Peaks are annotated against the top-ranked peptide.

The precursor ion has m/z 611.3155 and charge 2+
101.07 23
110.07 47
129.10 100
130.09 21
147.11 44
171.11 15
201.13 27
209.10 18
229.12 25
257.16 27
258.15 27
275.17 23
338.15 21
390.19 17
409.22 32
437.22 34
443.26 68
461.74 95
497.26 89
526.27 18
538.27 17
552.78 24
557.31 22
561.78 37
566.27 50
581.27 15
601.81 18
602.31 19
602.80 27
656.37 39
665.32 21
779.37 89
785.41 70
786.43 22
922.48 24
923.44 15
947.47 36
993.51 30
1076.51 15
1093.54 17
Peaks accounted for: y1 +K at 147.11, y2 +Q at 275.17, y4 +PA at 443.26, y5 +N at 557.31, y6 +V at 656.37, y7 +E at 785.41, y8 +H at 922.48, y8++ at 461.74, y9 +A at 993.51, y9++ at 497.26, y10++ +E at 561.78, b2 +VE at 229.12, b4 +AH at 437.22, b5 +E at 566.27, b6 +V at 665.32, b7 +N at 779.37, b7++ at 390.19, b9 +PA at 947.47, b10++ +Q at 538.27, y1-H2O at 129.10, y1-NH3 at 130.09, y2-H2O at 257.16, y2-NH3 at 258.15, y10-H2O++ at 552.78, a2 at 201.13, a4 at 409.22, prec-H2O++ at 602.31, prec-NH3++ at 602.80, int. AH at 209.10, int. EAH at 338.15, Imm-Q at 101.07, Imm-H at 110.07
Candidates, best first:
- VEAHEVNPAQK: 99%
Modified residues: none | Formula: C52H84N16O18 | Mass error: +1.2 ppm | Neutral mass: 1220.616 Da

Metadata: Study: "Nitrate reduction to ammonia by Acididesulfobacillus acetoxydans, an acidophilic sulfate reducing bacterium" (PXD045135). In terms of species, the sample is from Acididesulfobacillus acetoxydans. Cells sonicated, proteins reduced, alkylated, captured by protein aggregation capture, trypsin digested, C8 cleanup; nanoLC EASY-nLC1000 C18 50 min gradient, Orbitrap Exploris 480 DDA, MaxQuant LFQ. Experimental condition: strain: DSM 29876; material: cells; medium: anoxic basal medium with glycerol and yeast extract; time: mid-exponential phase; treatment: nitrate as electron acceptor (20 mM nitrate). Protein cleavage by trypsin. MS/MS on Orbitrap Exploris 480, fragmentation by HCD.